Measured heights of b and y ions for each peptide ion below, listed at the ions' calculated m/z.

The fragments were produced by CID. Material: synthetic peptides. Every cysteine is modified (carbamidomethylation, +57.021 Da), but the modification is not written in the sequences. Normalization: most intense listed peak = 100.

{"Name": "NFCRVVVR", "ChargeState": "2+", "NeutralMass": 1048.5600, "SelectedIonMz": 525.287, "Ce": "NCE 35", "masses": [175.119, 262.119, 274.187, 289.629, 314.716, 339.163, 373.256, 388.697, 394.732, 422.149, 438.231, 468.266, 472.324, 578.250, 628.425, 677.319, 776.387, 788.456, 875.456], "heights": [49, 7, 13, 2, 3, 5, 17, 5, 10, 6, 3, 13, 36, 14, 3, 14, 42, 3, 100], "label": ["y1+", "b2+", "y2+", "b4++", "y5++", "b5++", "y3+", "b6++", "y6++", "b3+", "b7++", "y7++", "y4+", "b4+", "y5+", "b5+", "b6+", "y6+", "b7+"]}

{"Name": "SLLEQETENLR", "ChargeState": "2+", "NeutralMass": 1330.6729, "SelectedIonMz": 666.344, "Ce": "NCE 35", "masses": [201.123, 288.203, 314.207, 402.246, 443.250, 445.222, 509.744, 531.289, 566.286, 571.309, 632.336, 700.351, 761.379, 801.399, 889.437, 930.441, 1018.480, 1044.484, 1131.564, 1157.568], "heights": [8, 11, 18, 26, 22, 5, 5, 31, 100, 48, 62, 22, 53, 15, 78, 14, 58, 11, 15, 18], "label": ["b2+", "y2+", "b3+", "y3+", "b4+", "y7++", "y8++", "y4+", "y9++", "b5+", "y5+", "b6+", "y6+", "b7+", "y7+", "b8+", "y8+", "b9+", "y9+", "b10+"]}

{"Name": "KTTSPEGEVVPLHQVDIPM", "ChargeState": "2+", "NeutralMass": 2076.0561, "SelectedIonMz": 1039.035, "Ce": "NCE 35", "masses": [331.198, 360.195, 418.230, 465.232, 475.222, 515.282, 525.276, 563.293, 574.291, 624.344, 644.325, 688.364, 688.866, 701.346, 702.349, 717.376, 752.394, 801.928, 830.389, 830.424, 839.408, 859.441, 873.940, 915.983, 924.464, 929.457, 952.492, 964.510, 1028.526, 1049.545, 1125.579, 1148.613, 1238.663, 1247.682, 1375.722, 1376.724, 1433.746, 1503.780, 1562.788, 1602.849, 1659.841, 1717.875, 1746.873, 1830.960, 1847.921], "heights": [1, 1, 1, 1, 1, 1, 1, 1, 1, 1, 1, 1, 1, 1, 1, 1, 5, 7, 2, 2, 2, 31, 2, 100, 1, 3, 1, 8, 10, 2, 1, 2, 2, 1, 4, 3, 1, 2, 1, 1, 1, 2, 1, 2, 1], "label": ["b3+", "y3+", "b4+", "b9++", "y4+", "b5+", "y9++", "b11++", "y5+", "y11++", "b6+", "b13++", "y12++", "b7+", "y6+", "y13++", "b14++", "b15++", "b8+", "y15++", "y7+", "b16++", "y16++", "b17++", "y17++", "b9+", "y8+", "b18++", "b10+", "y9+", "b11+", "y10+", "b12+", "y11+", "b13+", "y12+", "y13+", "b14+", "y14+", "b15+", "y15+", "b16+", "y16+", "b17+", "y17+"]}

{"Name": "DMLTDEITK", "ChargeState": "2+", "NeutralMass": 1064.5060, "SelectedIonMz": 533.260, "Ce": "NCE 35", "masses": [245.647, 247.075, 248.160, 303.161, 353.685, 360.159, 361.245, 410.227, 461.206, 475.747, 490.287, 576.233, 605.314, 705.276, 706.362, 818.360, 819.446, 919.408, 950.486], "heights": [1, 46, 7, 1, 1, 27, 3, 6, 12, 2, 3, 1, 20, 1, 90, 5, 100, 6, 1], "label": ["y4++", "b2+", "y2+", "y5++", "y6++", "b3+", "y3+", "y7++", "b4+", "y8++", "y4+", "b5+", "y5+", "b6+", "y6+", "b7+", "y7+", "b8+", "y8+"]}

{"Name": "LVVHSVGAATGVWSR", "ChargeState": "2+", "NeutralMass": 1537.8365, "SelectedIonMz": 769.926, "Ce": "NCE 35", "masses": [262.151, 312.228, 382.227, 388.706, 424.225, 448.230, 449.287, 468.269, 502.270, 536.319, 546.314, 547.299, 604.320, 614.315, 635.388, 639.354, 663.849, 682.870, 692.409, 705.368, 713.383, 763.446, 776.405, 834.483, 847.442, 904.464, 935.531, 992.552, 1003.532, 1090.564, 1091.621, 1227.623, 1277.700, 1326.691, 1364.732], "heights": [1, 1, 1, 1, 1, 11, 16, 2, 1, 16, 2, 3, 15, 61, 22, 1, 39, 1, 11, 23, 6, 3, 15, 10, 18, 100, 7, 3, 42, 65, 30, 13, 3, 3, 11], "label": ["y2+", "b3+", "b8++", "y7++", "y8++", "y3+", "b4+", "b10++", "y10++", "b5+", "b12++", "y4+", "y5+", "y12++", "b6+", "b13++", "y13++", "b14++", "b7+", "y6+", "y14++", "b8+", "y7+", "b9+", "y8+", "y9+", "b10+", "b11+", "y10+", "y11+", "b12+", "y12+", "b13+", "y13+", "b14+"]}

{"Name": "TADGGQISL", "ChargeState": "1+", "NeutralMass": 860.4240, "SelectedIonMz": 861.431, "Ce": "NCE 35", "masses": [288.119, 345.140, 402.162, 460.277, 517.298, 530.221, 574.320, 643.305, 689.346, 730.337, 760.384], "heights": [2, 1, 1, 3, 2, 19, 5, 100, 24, 76, 1], "label": ["b3+", "b4+", "b5+", "y4+", "y5+", "b6+", "y6+", "b7+", "y7+", "b8+", "y8+"]}

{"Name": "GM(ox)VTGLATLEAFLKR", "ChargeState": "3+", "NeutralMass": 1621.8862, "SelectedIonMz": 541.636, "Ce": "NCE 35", "masses": [175.119, 205.064, 282.187, 303.214, 304.133, 317.705, 382.227, 405.180, 416.298, 438.769, 462.202, 489.293, 524.811, 563.366, 575.286, 581.353, 609.864, 634.404, 646.323, 660.388, 709.922, 747.371, 763.446, 783.440, 860.455, 876.530, 977.578, 989.497, 1048.615, 1207.603, 1218.720, 1320.687], "heights": [1, 7, 1, 1, 5, 1, 1, 3, 1, 1, 1, 1, 4, 1, 1, 1, 12, 1, 1, 43, 100, 1, 1, 1, 1, 1, 1, 1, 1, 1, 1, 1], "label": ["y1+", "b2+", "y4++", "y2+", "b3+", "y5++", "y6++", "b4+", "y3+", "y7++", "b5+", "y8++", "y9++", "y4+", "b6+", "y10++", "y11++", "y5+", "b7+", "y12++", "y13++", "b8+", "y6+", "y14++", "b9+", "y7+", "y8+", "b10+", "y9+", "b12+", "y11+", "b13+"]}

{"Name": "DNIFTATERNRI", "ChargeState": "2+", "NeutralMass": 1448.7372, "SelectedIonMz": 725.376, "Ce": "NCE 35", "masses": [230.077, 288.203, 343.161, 402.246, 430.241, 480.765, 490.230, 554.299, 558.347, 581.778, 591.277, 659.829, 662.314, 667.862, 687.390, 763.362, 788.437, 859.474, 892.405, 960.522, 1048.506, 1107.591, 1162.549, 1220.675, 1318.650, 1334.718], "heights": [5, 1, 4, 2, 1, 1, 1, 4, 10, 1, 2, 19, 1, 100, 4, 1, 1, 1, 1, 2, 2, 1, 2, 1, 1, 1], "label": ["b2+", "y2+", "b3+", "y3+", "y7++", "y8++", "b4+", "y9++", "y4+", "b10++", "b5+", "b11++", "b6+", "y11++", "y5+", "b7+", "y6+", "y7+", "b8+", "y8+", "b9+", "y9+", "b10+", "y10+", "b11+", "y11+"]}